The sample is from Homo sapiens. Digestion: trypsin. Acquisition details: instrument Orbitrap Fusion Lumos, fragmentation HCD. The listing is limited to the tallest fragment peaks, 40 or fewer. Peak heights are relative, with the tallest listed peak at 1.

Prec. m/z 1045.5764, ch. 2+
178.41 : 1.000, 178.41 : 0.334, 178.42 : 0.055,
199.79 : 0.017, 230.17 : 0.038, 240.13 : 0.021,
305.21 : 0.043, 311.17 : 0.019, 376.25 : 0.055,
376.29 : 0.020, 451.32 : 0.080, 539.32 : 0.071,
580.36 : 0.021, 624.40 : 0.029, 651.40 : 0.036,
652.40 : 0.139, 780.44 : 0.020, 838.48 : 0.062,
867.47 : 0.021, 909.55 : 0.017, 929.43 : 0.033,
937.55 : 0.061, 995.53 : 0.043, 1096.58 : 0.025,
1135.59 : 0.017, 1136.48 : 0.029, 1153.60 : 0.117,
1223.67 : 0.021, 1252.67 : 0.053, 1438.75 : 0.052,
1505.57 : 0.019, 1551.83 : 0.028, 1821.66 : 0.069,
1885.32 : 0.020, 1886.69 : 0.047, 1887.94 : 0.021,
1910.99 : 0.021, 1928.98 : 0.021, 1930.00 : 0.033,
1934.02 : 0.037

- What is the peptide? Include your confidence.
  (tmtpro)-AYLWVGTGASEAEK(tmtpro) (high)

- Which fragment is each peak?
  305.21 = cleaved tag, 376.25 = b_1, 451.32 = y_1, 539.32 = b_2, 580.36 = y_2, 624.40 = a_3, 651.40 = y_3, 652.40 = b_3, 780.44 = y_4, 838.48 = b_4, 867.47 = y_5, 909.55 = a_5, 937.55 = b_5, 995.53 = y_7, 1096.58 = y_8, 1135.59 = y_9-H2O, 1153.60 = y_9, 1223.67 = b_9, 1252.67 = y_10, 1438.75 = y_11, 1551.83 = y_12

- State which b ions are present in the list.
  b1, b2, b3, b4, b5 and b9.